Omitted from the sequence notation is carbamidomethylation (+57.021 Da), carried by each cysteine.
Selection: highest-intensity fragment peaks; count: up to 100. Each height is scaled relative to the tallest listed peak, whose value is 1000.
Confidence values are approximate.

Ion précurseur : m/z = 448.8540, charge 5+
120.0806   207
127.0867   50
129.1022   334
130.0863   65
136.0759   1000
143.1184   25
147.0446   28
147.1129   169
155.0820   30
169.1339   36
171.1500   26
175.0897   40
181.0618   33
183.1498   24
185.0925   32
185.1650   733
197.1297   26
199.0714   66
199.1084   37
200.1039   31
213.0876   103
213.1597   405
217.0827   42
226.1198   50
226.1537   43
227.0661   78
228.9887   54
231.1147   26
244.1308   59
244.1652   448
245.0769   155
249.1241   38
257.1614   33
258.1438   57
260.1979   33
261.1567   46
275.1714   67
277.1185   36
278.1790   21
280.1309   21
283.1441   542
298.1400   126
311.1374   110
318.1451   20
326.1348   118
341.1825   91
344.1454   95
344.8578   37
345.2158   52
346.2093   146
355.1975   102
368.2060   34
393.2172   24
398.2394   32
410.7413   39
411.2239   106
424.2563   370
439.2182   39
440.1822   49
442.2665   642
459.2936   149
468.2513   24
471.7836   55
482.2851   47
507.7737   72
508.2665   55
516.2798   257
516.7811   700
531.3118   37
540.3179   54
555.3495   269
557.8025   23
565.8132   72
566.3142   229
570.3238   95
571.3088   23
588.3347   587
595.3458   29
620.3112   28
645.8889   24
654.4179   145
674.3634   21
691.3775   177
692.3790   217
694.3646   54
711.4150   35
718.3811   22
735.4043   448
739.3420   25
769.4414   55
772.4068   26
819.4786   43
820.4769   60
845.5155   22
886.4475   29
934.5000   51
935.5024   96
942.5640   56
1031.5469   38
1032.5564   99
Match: IVVEHTSANPIHPLHIGHLR (0.90)
Mods: none
Formula: C101H162N32O26
Bond coverage: 6 of 19
Peak labels: 185.17 a2, 213.16 b2, 398.24 y10+++, 471.78 y8++, 482.29 y4, 540.32 y9++, 588.33 y10-NH3++, 845.52 y7, 942.56 y8
Another precursor seems to contribute: YFEIAQK, charge 2, m/z 449.74; its peaks: 147.11 y1, 275.17 y2, 311.14 b2, 346.21 y3, 440.18 b3, 459.29 y4, 735.40 y6

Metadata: Sample conditions: organism: Metallosphaera javensis; material: whole cells; treatment: none (host monoculture). Cleaved with trypsin. Instrument and fragmentation method: Orbitrap Exploris 480, HCD.